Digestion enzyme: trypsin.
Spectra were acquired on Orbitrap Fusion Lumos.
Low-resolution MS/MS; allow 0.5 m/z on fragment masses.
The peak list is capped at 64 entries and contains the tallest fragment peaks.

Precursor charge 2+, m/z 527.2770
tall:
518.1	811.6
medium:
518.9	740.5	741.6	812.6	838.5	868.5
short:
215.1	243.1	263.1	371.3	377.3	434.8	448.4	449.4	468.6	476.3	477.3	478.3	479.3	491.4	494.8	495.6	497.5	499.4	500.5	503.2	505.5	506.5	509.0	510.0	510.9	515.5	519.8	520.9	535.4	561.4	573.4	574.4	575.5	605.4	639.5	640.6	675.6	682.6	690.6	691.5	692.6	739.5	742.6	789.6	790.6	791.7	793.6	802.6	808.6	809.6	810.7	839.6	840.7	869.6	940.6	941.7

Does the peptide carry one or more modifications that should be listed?
No.

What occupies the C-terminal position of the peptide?
It is lysine (K).

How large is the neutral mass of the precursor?
1052.539 Da = 2 × (m/z − 1.00728).

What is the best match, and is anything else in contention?
* IEATYVTEK | secure

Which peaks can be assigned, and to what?
377.3: y3, 476.3: y4, 639.5: y5, 740.5: y6, 811.6: y7, 940.6: y8, 243.1: b2, 793.6: y7-H2O, 215.1: a2, 518.1: p-H2O++, 640.6: y5 M+1, 812.6: y7 M+1, 941.7: y8 M+1

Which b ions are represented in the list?
b2.